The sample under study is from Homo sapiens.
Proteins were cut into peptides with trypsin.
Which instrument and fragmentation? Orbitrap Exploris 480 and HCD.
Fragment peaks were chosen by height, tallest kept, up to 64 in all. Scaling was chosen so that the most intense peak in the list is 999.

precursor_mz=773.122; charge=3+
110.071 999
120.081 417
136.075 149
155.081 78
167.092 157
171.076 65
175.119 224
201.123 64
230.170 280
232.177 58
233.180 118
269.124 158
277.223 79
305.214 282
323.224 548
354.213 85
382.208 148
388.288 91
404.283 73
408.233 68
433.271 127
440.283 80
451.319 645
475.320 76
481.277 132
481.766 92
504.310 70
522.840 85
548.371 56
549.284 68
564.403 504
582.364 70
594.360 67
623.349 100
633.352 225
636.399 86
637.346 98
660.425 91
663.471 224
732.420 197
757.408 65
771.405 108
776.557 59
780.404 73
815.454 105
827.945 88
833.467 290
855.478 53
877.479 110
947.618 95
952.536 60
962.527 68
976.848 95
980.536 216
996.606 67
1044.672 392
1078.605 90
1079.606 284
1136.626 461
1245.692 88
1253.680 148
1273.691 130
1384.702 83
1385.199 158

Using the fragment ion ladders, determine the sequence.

The neutral mass is 2316.344 Da for the 3+ precursor at m/z 773.122.

The y-ion series, read from the C-terminus, with a start of 19.018 (water plus a proton):
y1 451.319: +432.301 = K(+304.21)
y2 564.403: +113.084 = L/I
y3 663.471: +99.068 = V
y4 776.557: +113.086 = L/I
y6 947.618: +171.061 = possibly G + N
y7 1044.672: +97.054 = P
How far from the last y ion to MH+? 1272.68 = residues left unassigned

Stepping through the b ions from the N-terminus, beginning from a proton (1.007):
b1 433.271: +432.264 = Q with the terminal +304.21
b2 504.310: +71.039 = A
b3 633.352: +129.042 = E
b4 732.420: +99.068 = V
b5 833.467: +101.047 = T
b6 980.536: +147.069 = F
b7 1079.606: +99.070 = V
b8 1136.626: +57.020 = G
b9 1273.691: +137.065 = H

The steps fix [+304.2071]-QAEVTFVGHP{171.061}LVLK[+304.2071], where a mass stands for residues that they leave open. L = Leu or Ile.

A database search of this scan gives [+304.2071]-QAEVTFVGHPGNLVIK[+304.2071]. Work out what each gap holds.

171.061 Da is GN, whose residues add up to 171.064.
The peptide's calculated mass is 2316.345 Da.

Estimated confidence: 0.99
What each peak is:
m/z 451.319: y1
m/z 564.403: y2
m/z 663.471: y3
m/z 776.557: y4
m/z 947.618: y6
m/z 1044.672: y7
m/z 522.840: y7^2
m/z 433.271: b1
m/z 504.310: b2
m/z 633.352: b3
m/z 732.420: b4
m/z 833.467: b5
m/z 980.536: b6
m/z 1079.606: b7
m/z 1136.626: b8
m/z 1273.691: b9
m/z 637.346: b9^2
m/z 771.405: b12^2
m/z 827.945: b13^2
m/z 877.479: b14^2
m/z 815.454: b5-H2O
m/z 962.527: b6-H2O
m/z 952.536: a6
m/z 1245.692: a9
m/z 155.081: internal PG
m/z 201.123: internal VT
m/z 269.124: internal PGN
m/z 382.208: internal PGNL
m/z 440.283: internal NLVI
m/z 481.277: internal PGNLV
m/z 594.360: internal PGNLVI
m/z 110.071: H immonium
m/z 120.081: F immonium
m/z 305.214: tag ion